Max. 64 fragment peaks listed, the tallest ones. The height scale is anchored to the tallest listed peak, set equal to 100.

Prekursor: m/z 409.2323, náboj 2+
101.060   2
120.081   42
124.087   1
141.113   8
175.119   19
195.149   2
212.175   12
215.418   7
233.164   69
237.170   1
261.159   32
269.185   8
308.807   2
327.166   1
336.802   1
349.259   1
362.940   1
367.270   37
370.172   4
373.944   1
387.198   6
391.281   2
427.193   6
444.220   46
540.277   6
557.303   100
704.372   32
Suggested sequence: IFLGPDR (0.99)
PTMs: none
Chemical formula: C38H60N10O10
Calculated mass: 816.4494 Da
Error: +0.8 ppm
Backbone bonds with an ion: 5 of 6
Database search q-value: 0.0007
Organism: Synechocystis sp.
Neutral mass: 816.450 Da
Order not fixed by the main ion series: P5-D6
Peak assignments:
120.081	immonium F
175.119	y1
233.164	a2
261.159	b2
370.172	y3-NH3
387.198	y3
427.193	y4-NH3
444.220	y4
540.277	y5-NH3
557.303	y5
704.372	y6

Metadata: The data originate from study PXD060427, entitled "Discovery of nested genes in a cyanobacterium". Sample species: Synechocystis sp. PCC 6803. Sample details: strain: PCC 6803 wild type; material: cells; genotype: wild type carrying rhamnose-inducible FLAG-tagged protein plasmid; medium: CD medium, high-density cultivation; time: 24 h after rhamnose induction; extract: anti-FLAG co-immunoprecipitation eluate. enzyme=trypsin. Instrument = Q Exactive HF. Charge deconvolution was applied to those fragments whose charge was readable.